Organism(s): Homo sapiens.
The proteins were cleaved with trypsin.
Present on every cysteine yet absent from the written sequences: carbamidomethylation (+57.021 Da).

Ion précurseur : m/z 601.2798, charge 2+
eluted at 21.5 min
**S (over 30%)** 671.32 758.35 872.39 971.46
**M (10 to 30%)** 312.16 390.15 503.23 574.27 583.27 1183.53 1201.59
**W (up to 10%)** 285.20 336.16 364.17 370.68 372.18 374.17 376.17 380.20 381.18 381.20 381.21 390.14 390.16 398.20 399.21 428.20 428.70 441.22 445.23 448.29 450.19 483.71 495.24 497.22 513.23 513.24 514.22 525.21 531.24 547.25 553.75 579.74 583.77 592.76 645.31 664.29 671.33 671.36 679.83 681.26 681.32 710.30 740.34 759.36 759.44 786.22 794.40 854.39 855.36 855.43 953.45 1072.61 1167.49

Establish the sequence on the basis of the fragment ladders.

A neutral mass of 1200.545 Da follows from the precursor at m/z 601.2798 with charge 2+.

y series, read from the C-terminus, beginning at water plus a proton (19.018):
y? 390.15: +371.13 = unidentified residues
y? 503.23: +113.08 = L/I
y? 574.27: +71.04 = A
y? 671.32: +97.05 = P
y? 758.35: +87.03 = S
y? 872.39: +114.04 = N
y? 971.46: +99.07 = V
Beyond the last y ion, up to the whole peptide (MH+): 230.09 = a gap, perhaps E + T, or M + V

Combined: {230.09}VNSPAL{371.13}. These steps give only the mass of each gap. Each L may be isoleucine.

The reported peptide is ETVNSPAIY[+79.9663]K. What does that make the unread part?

- ET: calculated 230.090, observed 230.09
- Y[+79.9663]K: calculated 371.125, observed 371.13
The peptide's calculated mass is 1200.543 Da.

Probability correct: 0.99
Fragment annotation:
m/z 312.16: b3-H2O
m/z 336.16: y5²⁺
m/z 370.68: y6-H2O²⁺
m/z 390.15: y2
m/z 398.20: VNSP internal
m/z 503.23: y3
m/z 513.23: b5-H2O
m/z 514.22: b5-NH3
m/z 525.21: PAIY[+79.9663] internal
m/z 531.24: b5
m/z 574.27: y4
m/z 592.76: p-NH3²⁺
m/z 671.32: y5
m/z 681.32: b7-H2O
m/z 740.34: y6-H2O
m/z 758.35: y6
m/z 794.40: b8-H2O
m/z 854.39: y7-H2O
m/z 855.36: y7-NH3
m/z 872.39: y7
m/z 953.45: y8-H2O
m/z 971.46: y8